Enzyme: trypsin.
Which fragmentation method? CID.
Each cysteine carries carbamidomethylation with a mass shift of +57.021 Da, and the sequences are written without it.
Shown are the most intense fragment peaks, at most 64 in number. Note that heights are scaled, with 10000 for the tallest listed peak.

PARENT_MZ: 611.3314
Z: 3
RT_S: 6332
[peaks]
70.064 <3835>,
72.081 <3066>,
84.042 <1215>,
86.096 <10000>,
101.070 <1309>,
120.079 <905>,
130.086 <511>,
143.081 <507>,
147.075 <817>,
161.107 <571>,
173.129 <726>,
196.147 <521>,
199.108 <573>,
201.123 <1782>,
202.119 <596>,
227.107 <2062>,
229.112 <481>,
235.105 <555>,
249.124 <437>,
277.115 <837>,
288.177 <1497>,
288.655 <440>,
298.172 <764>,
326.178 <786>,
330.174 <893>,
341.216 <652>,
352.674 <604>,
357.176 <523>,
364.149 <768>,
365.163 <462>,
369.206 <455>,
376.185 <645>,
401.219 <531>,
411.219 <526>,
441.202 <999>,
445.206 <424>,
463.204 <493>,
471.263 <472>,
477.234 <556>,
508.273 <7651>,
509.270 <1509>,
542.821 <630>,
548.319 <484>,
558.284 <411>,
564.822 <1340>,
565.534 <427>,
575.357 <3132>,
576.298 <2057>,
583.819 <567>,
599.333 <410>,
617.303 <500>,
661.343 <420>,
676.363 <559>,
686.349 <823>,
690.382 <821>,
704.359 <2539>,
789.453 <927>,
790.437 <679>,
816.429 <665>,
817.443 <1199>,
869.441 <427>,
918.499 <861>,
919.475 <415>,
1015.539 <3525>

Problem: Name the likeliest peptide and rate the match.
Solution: LSFEVQLPEVDPAFIK
Estimated confidence: very high

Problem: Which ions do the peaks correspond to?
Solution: imm(L/I) (86.10), y9++ (508.27), imm(P) (70.06), y9 (1015.54), y5 (575.36), imm(V) (72.08), b6 (704.36), b5 (576.30), b2 (201.12), y5++ (288.18), y10++ (564.82), imm(Q) (101.07), b7 (817.44), y7 (789.45), imm(F) (120.08), y8 (918.50), b6-H2O (686.35), y6 (690.38), internal SFE (364.15), a2 (173.13), y14++ (816.43), internal VQL (341.22), internal FEV (376.19), a6 (676.36), b4 (477.23), internal SF (235.11), internal EVQ (357.18), y1-NH3 (130.09), b5-H2O (558.28)